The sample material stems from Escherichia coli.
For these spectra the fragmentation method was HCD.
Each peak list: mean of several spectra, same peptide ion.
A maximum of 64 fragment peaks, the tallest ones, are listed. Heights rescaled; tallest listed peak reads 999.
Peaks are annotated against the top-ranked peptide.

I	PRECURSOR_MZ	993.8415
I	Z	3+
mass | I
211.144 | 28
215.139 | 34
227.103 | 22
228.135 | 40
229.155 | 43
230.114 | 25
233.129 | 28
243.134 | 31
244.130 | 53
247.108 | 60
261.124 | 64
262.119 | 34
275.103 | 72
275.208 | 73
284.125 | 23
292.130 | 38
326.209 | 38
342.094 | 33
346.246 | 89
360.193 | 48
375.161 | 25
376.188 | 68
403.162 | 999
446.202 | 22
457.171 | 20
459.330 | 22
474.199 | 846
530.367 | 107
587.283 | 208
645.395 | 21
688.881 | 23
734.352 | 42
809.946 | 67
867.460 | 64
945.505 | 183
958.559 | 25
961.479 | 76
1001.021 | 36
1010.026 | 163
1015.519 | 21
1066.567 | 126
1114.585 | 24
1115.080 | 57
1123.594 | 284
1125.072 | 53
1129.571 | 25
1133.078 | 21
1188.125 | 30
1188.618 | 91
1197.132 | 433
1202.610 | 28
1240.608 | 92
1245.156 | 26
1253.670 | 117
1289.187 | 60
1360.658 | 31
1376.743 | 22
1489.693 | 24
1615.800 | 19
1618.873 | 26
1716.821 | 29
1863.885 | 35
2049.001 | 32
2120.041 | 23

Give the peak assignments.
- y(2) +KK, 275.208
- y(3) +A, 346.246
- y(4) +I, 459.330
- y(5) +A, 530.367
- y(6) +D, 645.395
- y(9) +EAL, 958.559
- y(12)(2+) +FRD, 688.881
- y(14) +LE, 1618.873
- y(14)(2+), 809.946
- y(15)(2+) +D, 867.460
- y(17)(2+) +GV, 945.505
- y(18)(2+) +E, 1010.026
- y(19)(2+) +L, 1066.567
- y(20)(2+) +N, 1123.594
- y(21)(2+) +F, 1197.132
- y(22)(2+) +L, 1253.670
- y(23)(2+) +A, 1289.187
- b(2) +Q(-17.03)Y, 275.103
- b(3) +Q, 403.162
- b(4) +A, 474.199
- b(5) +L, 587.283
- b(6) +F, 734.352
- b(8) +NL, 961.479
- y(18)-H2O(2+), 1001.021
- y(20)-H2O(2+), 1114.585
- y(20)-NH3(2+), 1115.080
- y(21)-H2O(2+), 1188.125
- y(21)-NH3(2+), 1188.618
- y(22)-NH3(2+), 1245.156
- b(4)-NH3, 457.171
- a(2), 247.108
- a(4), 446.202
- internal LE-CO, 215.139
- internal NL, 228.135
- internal LE, 243.134
- internal FN, 262.119
- internal YQ, 292.130

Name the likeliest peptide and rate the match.
  Q(-17.03)YQALFNLEGVDLEFRDEALDAIAKK, 0.99

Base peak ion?
Identity of m/z 403.162: b(3) - the first 3 residues (QYQ), charge 1+.